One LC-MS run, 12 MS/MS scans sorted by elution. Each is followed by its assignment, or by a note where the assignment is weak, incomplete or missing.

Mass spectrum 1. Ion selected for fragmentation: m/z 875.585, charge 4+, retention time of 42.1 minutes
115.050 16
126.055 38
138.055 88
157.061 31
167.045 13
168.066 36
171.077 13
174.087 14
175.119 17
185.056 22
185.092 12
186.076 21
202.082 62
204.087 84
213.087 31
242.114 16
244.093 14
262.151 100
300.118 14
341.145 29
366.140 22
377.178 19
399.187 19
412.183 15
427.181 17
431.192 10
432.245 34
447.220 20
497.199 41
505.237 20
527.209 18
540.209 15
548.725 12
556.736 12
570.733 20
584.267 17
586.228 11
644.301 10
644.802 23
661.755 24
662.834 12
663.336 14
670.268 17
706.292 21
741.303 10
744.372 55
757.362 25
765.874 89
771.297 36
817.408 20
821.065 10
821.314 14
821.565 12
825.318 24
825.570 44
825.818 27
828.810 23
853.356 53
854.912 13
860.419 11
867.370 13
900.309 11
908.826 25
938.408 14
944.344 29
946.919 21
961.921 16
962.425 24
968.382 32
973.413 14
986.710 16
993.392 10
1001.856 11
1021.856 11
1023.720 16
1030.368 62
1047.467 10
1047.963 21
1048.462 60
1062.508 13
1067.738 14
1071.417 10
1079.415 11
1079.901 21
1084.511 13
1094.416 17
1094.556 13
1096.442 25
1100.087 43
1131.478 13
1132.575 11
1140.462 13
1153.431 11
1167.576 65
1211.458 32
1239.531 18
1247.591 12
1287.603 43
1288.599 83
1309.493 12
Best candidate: SNPDQADVDHDFVGDAC(cam)DSDQDQDGD(-h2o)GHQDSR (confidence 85%)
Modified residues: carbamidomethylation on C17 and dehydration on D26; Calculated mass: 3498.3159 Da; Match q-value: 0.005; Protein: Cartilage oligomeric matrix protein (COMP, P49747); Taxon: Homo sapiens
Ion assignments: 174.087 = a2, 175.119 = y1, 185.056 = b2-NH3, 202.082 = b2, 244.093 = int GDA, 262.151 = y2, 341.145 = int PDQ, 377.178 = y3, 412.183 = int PDQA, 427.181 = y8++, 505.237 = y4, 527.209 = int PDQAD, 540.209 = y10-NH3++, 548.725 = y10++, 661.755 = y12-NH3++, 670.268 = y12++, 771.297 = y14++, 825.318 = y30++++, 825.570 = y30++++ 13C, 825.818 = y30++++ 13C2, 828.810 = y15++, 853.356 = y8, 900.309 = y16-NH3++, 908.826 = y16++, 944.344 = y17++, 968.382 = y9, 986.710 = y27+++, 1001.856 = y18++, 1021.856 = y19-NH3++, 1030.368 = y19++, 1067.738 = y29+++, 1079.415 = y10-NH3, 1079.901 = y20++, 1096.442 = y10, 1100.087 = y30+++, 1153.431 = y21++, 1211.458 = y11

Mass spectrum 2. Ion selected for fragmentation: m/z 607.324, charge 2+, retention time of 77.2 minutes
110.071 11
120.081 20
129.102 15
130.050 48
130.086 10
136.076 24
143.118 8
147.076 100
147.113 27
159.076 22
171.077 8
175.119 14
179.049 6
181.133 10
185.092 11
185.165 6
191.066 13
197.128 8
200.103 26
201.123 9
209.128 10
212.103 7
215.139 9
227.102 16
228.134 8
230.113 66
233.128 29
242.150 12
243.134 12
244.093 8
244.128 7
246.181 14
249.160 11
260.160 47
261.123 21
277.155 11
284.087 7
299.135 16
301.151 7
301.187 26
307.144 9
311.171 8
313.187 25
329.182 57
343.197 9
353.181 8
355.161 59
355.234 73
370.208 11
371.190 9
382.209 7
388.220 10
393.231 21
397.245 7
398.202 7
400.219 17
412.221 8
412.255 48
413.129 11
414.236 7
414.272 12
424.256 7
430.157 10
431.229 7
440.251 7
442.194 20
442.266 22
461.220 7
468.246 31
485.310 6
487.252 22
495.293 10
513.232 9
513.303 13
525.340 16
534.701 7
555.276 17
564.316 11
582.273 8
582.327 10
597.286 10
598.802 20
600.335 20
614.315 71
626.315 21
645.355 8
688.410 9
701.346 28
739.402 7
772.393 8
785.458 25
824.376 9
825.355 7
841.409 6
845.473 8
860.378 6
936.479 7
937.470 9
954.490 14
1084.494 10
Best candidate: TGAVIASPEQLQ (confidence 99%)
Modified residues: none; Calculated mass: 1212.6350 Da; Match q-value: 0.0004; Protein: Aggrecan core protein (ACAN, P16112); Taxon: Homo sapiens; Specificity: one end was not made by the enzyme
Ion assignments: 130.050 = y1-NH3, 147.076 = y1, 159.076 = b2, 212.103 = b3-H2O, 228.134 = int GAV, 230.113 = b3, 242.150 = y2-H2O, 243.134 = y2-NH3, 260.160 = y2, 301.187 = a4, 311.171 = b4-H2O, 329.182 = b4, 355.161 = int PEQ, 355.234 = int AVIA, 370.208 = y3-H2O, 371.190 = y3-NH3, 388.220 = y3, 414.272 = a5, 424.256 = b5-H2O, 442.194 = int SPEQ, 442.266 = b5, 468.246 = int PEQL, 485.310 = a6, 495.293 = b6-H2O, 513.303 = b6, 582.327 = b7-H2O, 597.286 = y5-NH3, 600.335 = b7, 614.315 = y5, 701.346 = y6, 936.479 = b10-H2O, 937.470 = b10-NH3, 954.490 = b10

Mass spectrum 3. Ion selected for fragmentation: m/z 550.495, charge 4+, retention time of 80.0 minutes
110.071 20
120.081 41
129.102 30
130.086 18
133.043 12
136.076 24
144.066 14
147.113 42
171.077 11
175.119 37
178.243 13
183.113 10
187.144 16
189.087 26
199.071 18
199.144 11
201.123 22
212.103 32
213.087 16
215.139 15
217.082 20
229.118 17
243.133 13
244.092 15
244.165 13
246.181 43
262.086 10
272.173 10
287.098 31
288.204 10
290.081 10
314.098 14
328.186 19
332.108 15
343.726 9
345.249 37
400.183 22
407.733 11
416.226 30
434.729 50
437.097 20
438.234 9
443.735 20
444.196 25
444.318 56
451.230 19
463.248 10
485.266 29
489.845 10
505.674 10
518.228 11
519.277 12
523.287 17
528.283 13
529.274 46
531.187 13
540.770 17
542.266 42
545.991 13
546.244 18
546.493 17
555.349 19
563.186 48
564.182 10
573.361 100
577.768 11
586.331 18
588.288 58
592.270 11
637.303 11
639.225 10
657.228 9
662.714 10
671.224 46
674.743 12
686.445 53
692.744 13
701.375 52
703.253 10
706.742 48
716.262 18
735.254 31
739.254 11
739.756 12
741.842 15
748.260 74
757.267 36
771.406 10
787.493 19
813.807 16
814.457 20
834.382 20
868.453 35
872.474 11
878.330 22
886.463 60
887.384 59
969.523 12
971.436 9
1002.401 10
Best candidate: C(cam)EVM(ox)HGIEDSEATLEVVVK with a calcium ion in place of two protons (+37.947 Da); the site is not settled (confidence 85%)
Protein: Aggrecan core protein (ACAN, P16112); Taxon: Homo sapiens
Ion assignments: 110.071 = H immonium, 129.102 = y1-H2O, 130.086 = y1-NH3, 133.043 = a1, 147.113 = y1, 246.181 = y2, 262.086 = a2, 290.081 = b2, 314.098 = int DSE-H2O, 328.186 = int EVV, 332.108 = int DSE, 343.726 = y6++, 345.249 = y3, 444.318 = y4, 505.674 = b8++, 545.991 = p-H2O++++, 546.244 = p-NH3++++, 546.493 = p-NH3++++ 13C, 555.349 = y5-H2O, 563.186 = b9++, 573.361 = y5, 637.303 = y17+++, 671.224 = b11++, 686.445 = y6, 706.742 = b12++, 748.260 = b13-H2O++, 757.267 = b13++, 787.493 = y7, 813.807 = b14++, 878.330 = b15++

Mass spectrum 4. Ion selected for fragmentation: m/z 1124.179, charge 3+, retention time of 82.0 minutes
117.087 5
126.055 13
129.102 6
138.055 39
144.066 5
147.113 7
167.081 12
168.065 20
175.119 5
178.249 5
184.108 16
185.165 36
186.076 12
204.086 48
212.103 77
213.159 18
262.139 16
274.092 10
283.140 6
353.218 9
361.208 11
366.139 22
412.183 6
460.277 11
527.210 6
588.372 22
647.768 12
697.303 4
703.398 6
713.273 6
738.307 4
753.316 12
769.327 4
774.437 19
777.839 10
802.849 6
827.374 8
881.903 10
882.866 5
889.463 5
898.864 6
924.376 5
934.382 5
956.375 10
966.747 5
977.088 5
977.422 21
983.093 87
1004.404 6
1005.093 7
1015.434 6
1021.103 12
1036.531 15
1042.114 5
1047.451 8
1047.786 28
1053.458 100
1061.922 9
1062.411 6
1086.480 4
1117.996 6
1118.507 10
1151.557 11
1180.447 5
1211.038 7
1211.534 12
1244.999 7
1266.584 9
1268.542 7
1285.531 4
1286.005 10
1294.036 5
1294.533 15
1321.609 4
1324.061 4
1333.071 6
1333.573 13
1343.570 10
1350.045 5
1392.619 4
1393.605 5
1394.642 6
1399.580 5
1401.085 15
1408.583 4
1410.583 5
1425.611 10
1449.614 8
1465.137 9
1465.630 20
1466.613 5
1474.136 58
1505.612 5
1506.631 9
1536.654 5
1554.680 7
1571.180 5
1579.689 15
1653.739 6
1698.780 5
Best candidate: LVPNPGQEDADRD(-h2o)GVGDVC(cam)QDDFDADKVVDK (confidence 35%) or LVPNPGQEDADRDGVGD(-h2o)VC(cam)QDDFDADKVVDK (confidence 35%) or LVPNPGQEDAD(-h2o)RDGVGDVC(cam)QDDFDADKVVDK (confidence 10%)
Protein: Cartilage oligomeric matrix protein (COMP, P49747); Taxon: Homo sapiens
Ion assignments for the first candidate: 129.102 = y1-H2O, 147.113 = y1, 185.165 = a2, 213.159 = b2, 262.139 = y2, 283.140 = int PGQ, 361.208 = y3, 412.183 = int PGQE, 460.277 = y4, 527.210 = int PGQED, 588.372 = y5, 703.398 = y6, 769.327 = y13-NH3++, 774.437 = y7, 777.839 = y13++, 827.374 = y14++, 889.463 = y8, 1021.103 = y28+++, 1036.531 = y9, 1053.458 = y29+++, 1086.480 = y30+++, 1117.996 = y20++, 1118.507 = p-NH3+++, 1151.557 = y10, 1211.038 = y22++, 1211.534 = y22++ 13C, 1266.584 = y11, 1268.542 = y23++, 1324.061 = y24-H2O++, 1333.071 = y24++, 1333.573 = y24++ 13C, 1394.642 = y12, 1425.611 = y26++, 1465.137 = y27-H2O++, 1465.630 = y27-NH3++, 1474.136 = y27++, 1536.654 = y13-H2O, 1554.680 = y13, 1571.180 = y29-NH3++, 1579.689 = y29++, 1653.739 = y14

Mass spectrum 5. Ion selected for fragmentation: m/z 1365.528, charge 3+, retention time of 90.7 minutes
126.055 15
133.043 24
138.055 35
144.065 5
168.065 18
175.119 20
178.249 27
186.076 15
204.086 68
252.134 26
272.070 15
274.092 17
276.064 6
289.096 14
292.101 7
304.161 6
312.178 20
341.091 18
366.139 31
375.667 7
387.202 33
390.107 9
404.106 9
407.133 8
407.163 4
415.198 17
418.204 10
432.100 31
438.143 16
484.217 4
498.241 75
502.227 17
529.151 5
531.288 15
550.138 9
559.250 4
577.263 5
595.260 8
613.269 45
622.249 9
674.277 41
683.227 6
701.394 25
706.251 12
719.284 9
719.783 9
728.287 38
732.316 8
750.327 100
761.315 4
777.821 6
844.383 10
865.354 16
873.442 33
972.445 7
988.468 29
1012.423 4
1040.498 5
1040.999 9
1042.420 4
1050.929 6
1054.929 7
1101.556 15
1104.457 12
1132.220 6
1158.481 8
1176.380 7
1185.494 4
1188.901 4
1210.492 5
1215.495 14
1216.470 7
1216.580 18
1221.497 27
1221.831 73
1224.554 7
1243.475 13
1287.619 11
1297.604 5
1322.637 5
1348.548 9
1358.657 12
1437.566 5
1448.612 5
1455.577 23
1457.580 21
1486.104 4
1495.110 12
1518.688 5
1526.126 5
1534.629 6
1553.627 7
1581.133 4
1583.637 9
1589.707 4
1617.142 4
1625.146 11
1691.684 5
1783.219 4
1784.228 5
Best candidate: C(cam)DNC(cam)PYN(deam)HNPDQADTDNNGEGDAC(cam)AADIDGDGILNER at M+1 (confidence 80%)
Ion assignments: 133.043 = a1, 175.119 = y1, 276.064 = b2, 304.161 = y2, 390.107 = b3, 418.204 = y3, 531.288 = y4, 550.138 = b4, 701.394 = y6, 873.442 = y8, 988.468 = y9, 1101.556 = y10, 1176.380 = b9, 1216.580 = y11, 1287.619 = y12, 1358.657 = y13, 1518.688 = y14

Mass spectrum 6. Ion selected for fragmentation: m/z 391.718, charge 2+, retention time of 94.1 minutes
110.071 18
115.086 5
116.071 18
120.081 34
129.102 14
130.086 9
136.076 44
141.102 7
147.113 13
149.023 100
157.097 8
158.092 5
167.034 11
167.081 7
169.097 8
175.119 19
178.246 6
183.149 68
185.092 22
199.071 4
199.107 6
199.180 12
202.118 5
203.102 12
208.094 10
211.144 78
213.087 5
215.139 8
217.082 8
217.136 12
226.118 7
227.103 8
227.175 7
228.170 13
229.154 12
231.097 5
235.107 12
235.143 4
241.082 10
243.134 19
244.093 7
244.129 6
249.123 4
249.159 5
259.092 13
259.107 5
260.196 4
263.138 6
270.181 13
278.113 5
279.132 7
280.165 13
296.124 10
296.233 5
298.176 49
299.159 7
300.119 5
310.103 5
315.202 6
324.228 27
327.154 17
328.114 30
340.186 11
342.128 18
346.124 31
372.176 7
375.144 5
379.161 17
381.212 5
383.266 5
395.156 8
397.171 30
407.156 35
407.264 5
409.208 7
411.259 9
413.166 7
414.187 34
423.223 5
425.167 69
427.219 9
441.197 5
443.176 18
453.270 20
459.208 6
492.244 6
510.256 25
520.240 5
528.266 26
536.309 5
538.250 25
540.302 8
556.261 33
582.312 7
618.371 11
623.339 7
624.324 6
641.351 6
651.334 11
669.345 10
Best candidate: LPEVEVP (confidence 55%)
Ion assignments: 116.071 = y1, 183.149 = a2, 211.144 = b2, 215.139 = y2, 340.186 = b3, 651.334 = y6-H2O, 669.345 = y6

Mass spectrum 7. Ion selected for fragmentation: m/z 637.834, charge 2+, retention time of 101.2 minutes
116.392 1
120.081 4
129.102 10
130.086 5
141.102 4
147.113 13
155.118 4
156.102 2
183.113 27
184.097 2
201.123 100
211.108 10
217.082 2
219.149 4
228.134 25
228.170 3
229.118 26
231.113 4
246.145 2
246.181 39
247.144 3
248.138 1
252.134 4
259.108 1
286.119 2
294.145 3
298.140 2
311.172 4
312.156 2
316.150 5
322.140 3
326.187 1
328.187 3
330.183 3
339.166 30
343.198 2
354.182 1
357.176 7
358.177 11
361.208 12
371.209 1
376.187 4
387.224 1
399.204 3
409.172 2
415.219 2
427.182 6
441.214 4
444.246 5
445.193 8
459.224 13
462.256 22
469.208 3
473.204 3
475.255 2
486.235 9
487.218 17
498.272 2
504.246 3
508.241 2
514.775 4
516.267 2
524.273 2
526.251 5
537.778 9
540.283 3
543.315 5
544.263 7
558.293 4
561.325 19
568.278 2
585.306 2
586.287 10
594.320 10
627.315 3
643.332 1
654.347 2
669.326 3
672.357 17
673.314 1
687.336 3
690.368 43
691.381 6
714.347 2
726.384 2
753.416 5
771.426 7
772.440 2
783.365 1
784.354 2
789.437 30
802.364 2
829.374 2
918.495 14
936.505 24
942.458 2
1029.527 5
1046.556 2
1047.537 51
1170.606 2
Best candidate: D(-h2o)LQFVEVTDVK (confidence 50%) or DLQFVE(-h2o)VTDVK (confidence 30%)
Ion assignments for the first candidate: 120.081 = F immonium, 129.102 = y1-H2O, 130.086 = y1-NH3, 147.113 = y1, 183.113 = a2, 201.123 = int VT, 211.108 = b2, 217.082 = int TD, 219.149 = int FV-CO, 228.170 = y2-H2O, 229.118 = int VE, 246.181 = y2, 247.144 = int FV, 298.140 = int VTD-H2O, 311.172 = a3, 316.150 = int VTD, 322.140 = b3-NH3, 328.187 = int VEV, 339.166 = b3, 343.198 = y3-H2O, 358.177 = int FVE-H2O, 361.208 = y3, 376.187 = int FVE, 415.219 = int VTDV, 444.246 = y4-H2O, 445.193 = int EVTD, 462.256 = y4, 469.208 = b4-NH3, 475.255 = int FVEV, 486.235 = b4, 504.246 = int QFVE, 524.273 = y9-NH3++, 543.315 = y5-H2O, 561.325 = y5, 568.278 = b5-NH3, 585.306 = b5, 672.357 = y6-H2O, 690.368 = y6, 714.347 = b6, 771.426 = y7-H2O, 789.437 = y7, 918.495 = y8-H2O, 936.505 = y8, 1046.556 = y9-H2O, 1047.537 = y9-NH3

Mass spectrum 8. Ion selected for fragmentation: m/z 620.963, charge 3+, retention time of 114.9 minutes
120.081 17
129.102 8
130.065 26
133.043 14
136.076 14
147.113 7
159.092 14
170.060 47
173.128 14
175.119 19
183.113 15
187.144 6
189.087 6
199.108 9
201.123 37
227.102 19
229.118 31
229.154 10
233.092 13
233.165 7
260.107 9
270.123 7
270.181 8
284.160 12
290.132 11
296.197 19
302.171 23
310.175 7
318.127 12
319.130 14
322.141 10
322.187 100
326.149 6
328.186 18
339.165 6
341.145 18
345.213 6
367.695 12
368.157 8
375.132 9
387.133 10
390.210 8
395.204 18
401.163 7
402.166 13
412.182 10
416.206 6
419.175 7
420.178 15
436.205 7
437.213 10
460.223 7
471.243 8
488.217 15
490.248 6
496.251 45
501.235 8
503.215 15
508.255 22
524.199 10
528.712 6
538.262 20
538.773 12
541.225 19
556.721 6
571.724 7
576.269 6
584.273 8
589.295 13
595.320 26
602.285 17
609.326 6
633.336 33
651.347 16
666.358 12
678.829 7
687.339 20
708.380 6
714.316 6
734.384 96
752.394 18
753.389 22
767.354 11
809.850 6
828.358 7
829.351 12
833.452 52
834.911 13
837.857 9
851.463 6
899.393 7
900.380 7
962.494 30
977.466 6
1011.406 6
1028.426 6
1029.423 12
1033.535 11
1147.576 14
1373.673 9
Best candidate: IDVC(cam)PENAEVT(-h2o)LTDFR (confidence 90%)
Modified residues: carbamidomethylation on C4 and dehydration on T11; Calculated mass: 1859.8724 Da; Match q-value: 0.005
Ion assignments: 120.081 = F immonium, 133.043 = C(cam) immonium, 175.119 = y1, 183.113 = int VT(-h2o), 199.108 = int PE-CO, 201.123 = a2, 227.102 = int PE, 229.118 = b2, 260.107 = int VC(cam), 296.197 = int VT(-h2o)L, 310.175 = b3-H2O, 322.187 = y2, 328.186 = b3, 341.145 = int PEN, 367.695 = y6++, 375.132 = int DVC(cam), 387.133 = int C(cam)PE, 412.182 = int PENA, 437.213 = y3, 460.223 = a4, 488.217 = b4, 538.262 = y4, 541.225 = int PENAE, 633.336 = y5-H2O, 651.347 = y5, 678.829 = y12-NH3++, 687.339 = y12++, 714.316 = b6, 734.384 = y6, 767.354 = y13++, 828.358 = b7, 833.452 = y7, 899.393 = b8, 962.494 = y8, 1011.406 = b9-NH3, 1028.426 = b9, 1033.535 = y9, 1147.576 = y10, 1373.673 = y12

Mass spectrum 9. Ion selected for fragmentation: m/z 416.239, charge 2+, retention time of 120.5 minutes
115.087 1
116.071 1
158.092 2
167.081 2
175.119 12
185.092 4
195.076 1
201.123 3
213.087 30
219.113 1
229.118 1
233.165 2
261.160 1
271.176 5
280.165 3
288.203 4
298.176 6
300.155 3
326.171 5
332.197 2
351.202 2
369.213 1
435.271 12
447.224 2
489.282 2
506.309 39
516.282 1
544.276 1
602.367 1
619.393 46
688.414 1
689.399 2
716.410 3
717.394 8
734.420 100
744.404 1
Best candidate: SVP(ox)PFLR (confidence 30%) or SVPP(ox)FLR (confidence 5%)
Ion assignments for the first candidate: 158.092 = y1-NH3, 175.119 = y1, 271.176 = y2-NH3, 288.203 = y2, 300.155 = b3, 435.271 = y3, 516.282 = a5, 544.276 = b5

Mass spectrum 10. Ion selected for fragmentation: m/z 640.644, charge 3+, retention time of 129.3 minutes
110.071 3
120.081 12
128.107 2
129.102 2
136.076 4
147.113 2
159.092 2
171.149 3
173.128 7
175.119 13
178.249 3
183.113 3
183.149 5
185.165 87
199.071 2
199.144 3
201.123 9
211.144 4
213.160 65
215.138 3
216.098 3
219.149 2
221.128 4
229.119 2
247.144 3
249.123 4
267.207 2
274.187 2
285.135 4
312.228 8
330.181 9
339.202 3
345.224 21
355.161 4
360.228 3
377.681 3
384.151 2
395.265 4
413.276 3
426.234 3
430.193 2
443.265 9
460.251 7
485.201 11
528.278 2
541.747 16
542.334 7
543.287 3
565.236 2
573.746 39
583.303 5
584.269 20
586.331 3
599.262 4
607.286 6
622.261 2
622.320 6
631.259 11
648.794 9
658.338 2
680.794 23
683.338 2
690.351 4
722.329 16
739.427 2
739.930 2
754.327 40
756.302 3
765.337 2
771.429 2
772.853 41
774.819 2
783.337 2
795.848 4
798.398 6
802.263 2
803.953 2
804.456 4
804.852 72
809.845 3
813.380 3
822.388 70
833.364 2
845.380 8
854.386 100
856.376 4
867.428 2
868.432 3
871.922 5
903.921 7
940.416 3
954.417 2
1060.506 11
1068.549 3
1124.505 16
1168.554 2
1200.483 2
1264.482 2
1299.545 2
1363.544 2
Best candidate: LVVTFVDPSGEFM(ox)DAVR + a sodium ion in place of a proton (+21.982 Da) (site open) (confidence 90%)
Protein: Cartilage intermediate layer protein 2 (CILP2, Q8IUL8); Taxon: Homo sapiens
Ion assignments: 120.081 = F immonium, 171.149 = int VV-CO, 173.128 = int VT-CO, 175.119 = y1, 183.113 = int VT-H2O, 185.165 = a2, 199.144 = int VV, 201.123 = int VT, 213.160 = b2, 219.149 = int FV-CO, 221.128 = int TF-CO, 247.144 = int FV, 249.123 = int TF, 274.187 = y2, 312.228 = b3, 345.224 = y3, 377.681 = y6++, 384.151 = int FVD(na), 395.265 = b4-H2O, 413.276 = b4, 460.251 = y4, 485.201 = int TFVD(na), 542.334 = b5-H2O, 543.287 = y5-CH4SO, 599.262 = y11-CH4SO++, 607.286 = y5, 631.259 = y11++, 648.794 = y12-CH4SO++, 680.794 = y12++, 722.329 = y13-CH4SO++, 754.327 = y13++, 772.853 = y14-CH4SO++, 795.848 = y14-H2O++, 804.852 = y14++, 822.388 = y15-CH4SO++, 845.380 = y15-H2O++, 854.386 = y15++, 871.922 = y16-CH4SO++, 903.921 = y16++, 940.416 = y8, 1060.506 = y10-CH4SO, 1124.505 = y10

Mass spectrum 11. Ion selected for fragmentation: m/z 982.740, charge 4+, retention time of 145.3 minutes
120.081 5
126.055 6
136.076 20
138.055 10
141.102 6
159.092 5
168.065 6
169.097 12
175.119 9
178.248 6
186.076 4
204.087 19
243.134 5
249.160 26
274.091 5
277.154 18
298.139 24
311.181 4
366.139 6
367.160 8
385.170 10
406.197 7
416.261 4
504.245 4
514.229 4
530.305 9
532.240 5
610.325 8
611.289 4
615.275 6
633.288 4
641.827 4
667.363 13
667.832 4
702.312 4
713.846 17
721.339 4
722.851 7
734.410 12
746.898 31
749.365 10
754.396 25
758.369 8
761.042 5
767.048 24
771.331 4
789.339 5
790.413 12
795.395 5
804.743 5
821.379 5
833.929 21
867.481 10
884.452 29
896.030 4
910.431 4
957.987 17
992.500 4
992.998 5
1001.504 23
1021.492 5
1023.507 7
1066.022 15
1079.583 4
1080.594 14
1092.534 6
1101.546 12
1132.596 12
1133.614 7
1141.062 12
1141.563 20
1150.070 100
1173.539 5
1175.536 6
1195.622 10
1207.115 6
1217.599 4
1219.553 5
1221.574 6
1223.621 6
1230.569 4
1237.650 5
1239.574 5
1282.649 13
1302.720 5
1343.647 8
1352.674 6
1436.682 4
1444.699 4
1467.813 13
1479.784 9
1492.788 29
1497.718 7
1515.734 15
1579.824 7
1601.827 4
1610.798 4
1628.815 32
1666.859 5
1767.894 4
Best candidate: YLESLDLSHN(deam)GLTALPAESFTSSPLSDVNLSHNQLR at M+1 (confidence 90%)
Modified residues: deamidation on N10; Calculated mass: 3925.9334 Da; Protein: Tsukushi (TSKU, Q8WUA8); Taxon: Homo sapiens
Ion assignments: 120.081 = F immonium, 136.076 = Y immonium, 141.102 = int PA-CO, 169.097 = int PA, 175.119 = y1, 243.134 = int LE, 249.160 = a2, 277.154 = b2, 298.139 = int PAE, 385.170 = int PAES, 406.197 = b3, 416.261 = y3, 530.305 = y4, 532.240 = int PAESF, 633.288 = int PAESFT, 641.827 = y11++, 667.363 = y5, 713.846 = b13-H2O++, 721.339 = b6, 722.851 = b13++, 746.898 = y13++, 749.365 = b14-H2O++, 754.396 = y6, 758.369 = b14++, 767.048 = y21+++, 790.413 = y14++, 804.743 = y22+++, 833.929 = y15++, 867.481 = y7, 884.452 = y16++, 957.987 = y17++, 992.500 = y18-H2O++, 992.998 = y18-NH3++, 1001.504 = y18++, 1066.022 = y19++, 1080.594 = y9, 1092.534 = y20-H2O++, 1101.546 = y20++, 1141.062 = y21-H2O++, 1141.563 = y21-NH3++, 1150.070 = y21++, 1173.539 = b10, 1195.622 = y10, 1217.599 = y34+++, 1230.569 = b11, 1282.649 = y11, 1343.647 = b12, 1444.699 = b13, 1492.788 = y13, 1497.718 = b14-H2O, 1515.734 = b14, 1579.824 = y14, 1610.798 = b15-H2O, 1628.815 = b15, 1666.859 = y15, 1767.894 = y16

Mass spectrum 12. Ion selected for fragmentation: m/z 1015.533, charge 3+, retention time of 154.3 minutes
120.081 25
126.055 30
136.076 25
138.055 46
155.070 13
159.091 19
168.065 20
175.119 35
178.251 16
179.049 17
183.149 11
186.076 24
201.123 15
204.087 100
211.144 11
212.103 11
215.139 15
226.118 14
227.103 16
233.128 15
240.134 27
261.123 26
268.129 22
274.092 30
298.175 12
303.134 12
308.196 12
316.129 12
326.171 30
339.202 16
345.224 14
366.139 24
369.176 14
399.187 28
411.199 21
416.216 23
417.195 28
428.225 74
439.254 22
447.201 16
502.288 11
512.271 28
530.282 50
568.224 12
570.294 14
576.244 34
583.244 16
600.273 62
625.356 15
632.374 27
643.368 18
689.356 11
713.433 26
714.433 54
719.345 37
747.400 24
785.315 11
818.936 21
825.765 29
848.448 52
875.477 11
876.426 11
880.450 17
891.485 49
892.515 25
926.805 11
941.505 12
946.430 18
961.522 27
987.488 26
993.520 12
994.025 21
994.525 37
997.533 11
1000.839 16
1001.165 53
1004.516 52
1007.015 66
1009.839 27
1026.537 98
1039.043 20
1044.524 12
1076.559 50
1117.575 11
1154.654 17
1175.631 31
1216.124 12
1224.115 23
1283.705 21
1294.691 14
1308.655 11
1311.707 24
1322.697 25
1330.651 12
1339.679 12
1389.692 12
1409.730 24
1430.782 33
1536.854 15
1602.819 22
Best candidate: ISDTIIPEVPQLTDLSFVDITDSSIGLR (confidence 99%)
Modified residues: none; Calculated mass: 3043.5965 Da; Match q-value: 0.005; Protein: Fibronectin (FN1, P02751); Taxon: Homo sapiens; Specificity: one end was not made by the enzyme
Ion assignments: 120.081 = F immonium, 175.119 = y1, 201.123 = b2, 326.171 = int PEV, 339.202 = int PQL, 345.224 = y3, 399.187 = b4-H2O, 416.216 = y8-NH3++, 417.195 = b4, 439.254 = int IPEV, 502.288 = a5, 512.271 = b5-H2O, 530.282 = b5, 625.356 = b6-H2O, 632.374 = y6, 643.368 = b6, 747.400 = y7, 848.448 = y8, 961.522 = y9, 1039.043 = y19++, 1076.559 = y10, 1175.631 = y11, 1322.697 = y12, 1409.730 = y13

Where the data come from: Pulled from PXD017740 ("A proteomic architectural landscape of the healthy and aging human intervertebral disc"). The sample was prepared from Homo sapiens. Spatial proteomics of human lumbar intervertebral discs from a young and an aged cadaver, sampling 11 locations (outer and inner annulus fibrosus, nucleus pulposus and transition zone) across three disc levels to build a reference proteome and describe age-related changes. Sample details: material: intervertebral disc; extract: 4M guanidine hydrochloride extract, tryptic peptides; fraction: high pH reversed-phase fraction 2. The enzyme used for digestion was trypsin. Spectra from Orbitrap Fusion Lumos, fragmentation method HCD.